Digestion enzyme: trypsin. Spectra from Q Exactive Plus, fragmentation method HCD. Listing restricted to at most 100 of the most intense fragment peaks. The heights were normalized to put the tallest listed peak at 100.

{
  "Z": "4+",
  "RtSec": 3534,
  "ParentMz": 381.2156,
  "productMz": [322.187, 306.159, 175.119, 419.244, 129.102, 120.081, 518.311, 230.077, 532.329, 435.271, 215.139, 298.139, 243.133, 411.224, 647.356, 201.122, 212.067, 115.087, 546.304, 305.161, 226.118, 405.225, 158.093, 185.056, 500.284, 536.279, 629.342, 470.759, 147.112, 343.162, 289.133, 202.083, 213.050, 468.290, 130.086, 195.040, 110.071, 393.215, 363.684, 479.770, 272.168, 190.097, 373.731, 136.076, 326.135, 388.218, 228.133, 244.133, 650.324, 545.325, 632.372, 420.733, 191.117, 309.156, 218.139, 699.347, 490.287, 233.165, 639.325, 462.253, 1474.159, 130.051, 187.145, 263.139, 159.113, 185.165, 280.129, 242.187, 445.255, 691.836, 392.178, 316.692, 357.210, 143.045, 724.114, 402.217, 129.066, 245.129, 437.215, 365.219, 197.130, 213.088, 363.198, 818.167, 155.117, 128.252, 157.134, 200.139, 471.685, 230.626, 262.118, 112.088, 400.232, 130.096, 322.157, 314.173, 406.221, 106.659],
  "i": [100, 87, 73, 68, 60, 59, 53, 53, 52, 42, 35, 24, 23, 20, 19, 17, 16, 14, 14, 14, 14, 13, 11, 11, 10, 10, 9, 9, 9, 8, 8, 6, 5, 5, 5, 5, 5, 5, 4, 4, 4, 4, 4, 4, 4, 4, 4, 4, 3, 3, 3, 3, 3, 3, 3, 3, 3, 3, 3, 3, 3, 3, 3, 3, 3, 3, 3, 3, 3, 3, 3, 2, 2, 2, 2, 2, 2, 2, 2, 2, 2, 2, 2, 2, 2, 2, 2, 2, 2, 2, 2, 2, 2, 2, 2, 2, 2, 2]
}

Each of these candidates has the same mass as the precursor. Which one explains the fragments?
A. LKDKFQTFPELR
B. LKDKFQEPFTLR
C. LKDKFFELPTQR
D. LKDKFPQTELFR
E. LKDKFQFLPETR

D, which is LKDKFPQTELFR. Matching b and y ions: 5 for A, 5 for B, 5 for C, 11 for D and 5 for E.

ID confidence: 99%
Annotated peaks:
ion	m/z
immonium R-NH3	112.088
immonium F	120.081
y1-NH3	158.093
y1	175.119
y3 2+	218.139
b2	242.187
y2-NH3	305.161
b5 2+	316.692
y2	322.187
b3	357.210
b9 3+	363.198
b6 2+	365.219
b7-NH3 2+	420.733
y3	435.271
b8 2+	479.770
y4-H2O	546.304
b5	632.372
y5-H2O	647.356